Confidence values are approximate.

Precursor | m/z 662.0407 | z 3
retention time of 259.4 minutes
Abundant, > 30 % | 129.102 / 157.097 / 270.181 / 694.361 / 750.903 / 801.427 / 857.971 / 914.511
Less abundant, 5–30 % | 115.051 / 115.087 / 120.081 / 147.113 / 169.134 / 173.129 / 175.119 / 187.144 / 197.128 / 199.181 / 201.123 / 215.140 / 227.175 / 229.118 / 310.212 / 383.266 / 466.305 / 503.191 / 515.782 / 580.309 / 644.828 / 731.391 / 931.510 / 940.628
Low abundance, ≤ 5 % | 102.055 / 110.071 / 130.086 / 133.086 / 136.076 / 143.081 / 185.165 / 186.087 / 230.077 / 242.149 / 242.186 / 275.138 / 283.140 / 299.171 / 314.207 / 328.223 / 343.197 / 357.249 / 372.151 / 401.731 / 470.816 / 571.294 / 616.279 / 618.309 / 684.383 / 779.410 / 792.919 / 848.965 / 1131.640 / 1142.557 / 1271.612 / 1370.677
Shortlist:
  (carb)-ILITIVEEVETLRQER (confidence 99%)
Calculated mass: 1983.1001 Da; Explained intensity: 80%; Bond coverage: 10 of 15; Protein match: Plectin (PLEC, Q15149); Location: 3424-3439; Taxon: Homo sapiens
Assignments: 102.055 is immonium E, 129.102 is a1, 157.097 is b1, 175.119 is y1, 187.144 is int. IT-CO, 197.128 is int. IT-H2O, 199.181 is int. LI-CO, 201.123 is int. VE-CO, 215.140 is int. IT, 227.175 is int. LI, 229.118 is int. VE, 242.186 is a2, 270.181 is b2, 310.212 is int. LIT-H2O, 314.207 is int. TIV, 328.223 is int. LIT, 383.266 is b3, 401.731 is y6²⁺, 466.305 is b4-H2O, 515.782 is y8²⁺, 571.294 is y4-NH3, 580.309 is y9²⁺, 644.828 is y10²⁺, 684.383 is y5-NH3, 694.361 is y11²⁺, 750.903 is y12²⁺, 792.919 is y13-NH3²⁺, 801.427 is y13²⁺, 848.965 is y14-H2O²⁺, 857.971 is y14²⁺, 914.511 is y15²⁺, 1271.612 is y10-NH3

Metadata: Sample source (organism): Homo sapiens. enzyme=trypsin. The data were collected using HCD fragmentation.